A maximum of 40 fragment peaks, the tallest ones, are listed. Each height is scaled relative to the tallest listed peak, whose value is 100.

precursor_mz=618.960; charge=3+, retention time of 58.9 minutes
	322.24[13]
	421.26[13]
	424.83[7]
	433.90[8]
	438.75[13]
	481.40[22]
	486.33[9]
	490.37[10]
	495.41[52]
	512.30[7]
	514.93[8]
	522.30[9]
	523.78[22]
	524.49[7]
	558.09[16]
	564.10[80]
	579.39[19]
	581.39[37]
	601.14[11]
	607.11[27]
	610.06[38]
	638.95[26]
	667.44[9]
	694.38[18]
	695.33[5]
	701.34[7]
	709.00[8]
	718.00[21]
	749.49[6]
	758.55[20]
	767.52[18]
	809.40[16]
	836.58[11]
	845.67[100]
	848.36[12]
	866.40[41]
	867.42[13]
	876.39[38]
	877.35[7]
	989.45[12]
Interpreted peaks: 845.67 is b16++, 564.10 is b16+++, 495.41 is b9++, 866.40 is y8+, 876.39 is b8+, 581.39 is b11++, 638.95 is b12++, 523.78 is b10++, 481.40 is y9-H2O++, 718.00 is b14++, 758.55 is b15-H2O++, 579.39 is y5+, 767.52 is b15++, 694.38 is y6+, 809.40 is y7+, 421.26 is y3+, 322.24 is y2+, 867.42 is y8+ isotope, 438.75 is b8++, 848.36 is y8-H2O+ or a8+, 989.45 is b9+, 836.58 is b16-H2O++, 490.37 is y9++, 667.44 is b13++, 522.30 is y4+, 486.33 is b9-H2O++, 514.93 is b10-H2O++, 433.90 is y8++, 709.00 is b14-H2O++, 424.83 is y8-H2O++, 877.35 is b8+ isotope, 695.33 is y6+ isotope
Proposed peptide: M(ox)LRATDGDLGDN(deam)GTVRF
Assignment confidence: 99%
Theoretical neutral mass: 1853.8578 Da | Cleavages seen: 9 of 16 | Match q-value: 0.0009 | Neutral mass: 1853.858 Da | Residues the ladder does not order: M1-D8

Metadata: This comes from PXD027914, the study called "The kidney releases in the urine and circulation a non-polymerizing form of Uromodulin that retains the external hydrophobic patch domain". Species: Homo sapiens. Recorded for this sample: method: Orbitrap Fusion Lumos, chymotrypsin digest, CID. Digestion protease: chymotrypsin. Fragmentation = CID. MS2 resolution: low (0.5 m/z tolerance).